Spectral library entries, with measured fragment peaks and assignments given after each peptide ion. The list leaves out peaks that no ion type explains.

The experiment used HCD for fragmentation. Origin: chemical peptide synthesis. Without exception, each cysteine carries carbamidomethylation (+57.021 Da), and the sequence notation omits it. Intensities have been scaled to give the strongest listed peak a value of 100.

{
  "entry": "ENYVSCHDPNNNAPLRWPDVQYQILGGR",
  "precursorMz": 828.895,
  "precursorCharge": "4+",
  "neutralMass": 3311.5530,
  "mz": [1154.608,1131.993,1033.580,1005.373,992.531,992.031,935.512,935.011,934.518,899.492,890.979,806.453,765.403,643.391,515.330,500.157,407.155,402.246,389.146,292.128,289.161,253.093,244.092,226.082,175.119,136.076,110.072],
  "intensity": [33,10,13,8,27,14,32,21,9,100,13,38,13,31,38,25,16,44,22,9,24,11,34,22,10,57,9],
  "annotation": ["y20^2","b19-NH3^2","y9","b8","y17^2+i","y17^2","y16^2+i","y16^2","y8","y15^2","y15-NH3^2","y7","int(PLRWPD)","y6","y5","int(SCHD)","b3","y4","b3-H2O","int(QY)","y3","int(HD)","b2","b2-H2O","y1","imm. Y","imm. H"]
}
Confidence: 0.99

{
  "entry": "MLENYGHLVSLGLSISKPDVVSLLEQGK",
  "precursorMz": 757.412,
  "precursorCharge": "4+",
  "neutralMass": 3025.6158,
  "mz": [1399.789,1184.647,972.576,885.512,873.507,845.371,800.455,774.436,687.407,657.380,611.345,574.321,461.234,443.224,440.251,411.222,332.193,315.166,314.182,312.155,258.145,245.131,243.134,240.134,227.175,217.137,216.134,215.139,213.087,204.134,201.124,199.181,198.124,186.124,173.129,171.112,147.113,143.118,136.076,129.102,110.071],
  "intensity": [6,41,6,7,9,6,5,25,7,6,5,19,18,9,7,8,16,13,6,16,11,24,11,8,5,100,39,6,10,17,15,7,6,5,19,8,9,6,19,62,16],
  "annotation": ["y13","y11","y9","y17^2","y8","b7","y15^2","y7","y6","y19^3","int(PDVVSL)","y5","y4","y4-H2O","int(KPDV)","int(PDVV)","y3","y3-NH3","y3-H2O","int(PDV)","int(SLG)","b2","int(LE)","int(SLG-H2O)","int(LL)","a2","int(SK)","int(LE-CO)","int(PD)","y2","int(SL)","int(LL-CO)","int(SK-H2O)","y2-H2O","int(SL-CO)","int(LG)","y1","int(LG-CO)","imm. Y","y1-H2O","imm. H"]
}
Confidence: 0.99

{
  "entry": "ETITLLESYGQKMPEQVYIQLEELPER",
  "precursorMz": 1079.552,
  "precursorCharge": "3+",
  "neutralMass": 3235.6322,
  "mz": [1742.889,1494.750,1476.750,1447.243,1396.703,1388.743,1363.713,1340.169,1331.661,1289.675,1283.630,1275.126,1219.110,1175.599,1126.611,1094.058,1056.525,1056.021,1032.526,1013.526,1001.519,996.509,995.508,974.492,965.484,937.465,924.957,885.468,871.950,869.453,800.441,782.433,772.384,671.405,653.386,643.337,617.293,558.318,540.302,514.299,457.264,454.230,445.227,427.217,405.213,401.214,355.161,344.180,326.170,242.149,231.096,227.102,213.087,175.119],
  "intensity": [25,41,10,12,8,19,6,30,6,70,29,8,26,17,49,23,10,6,6,67,10,9,7,22,13,9,9,50,22,10,9,11,59,12,22,26,7,14,29,32,6,16,17,27,6,100,35,6,14,7,6,7,10,9],
  "annotation": ["y14","b13","b13-H2O","y24^2","y23^2","y11","b12","y22^2","y22-NH3^2","y10","y21^2","y21-NH3^2","y20^2","y19^2","y9","y18^2","b18^2+i","b18^2","b9-H2O","y8","y16^2","y8-NH3","y8-H2O","b17^2","b17-H2O^2","y15^2","b16^2","y7","y14^2","b8-H2O","b7","b7-H2O","y6","b6","b6-H2O","y5","int(PEQVY)","b5","b5-H2O","y4","int(TLLE)","int(PEQV)","b4","b4-H2O","int(YIQ)","y3","int(PEQ)","b3","b3-H2O","int(IQ)","b2","int(PE)","b2-H2O","y1"]
}
Confidence: 0.99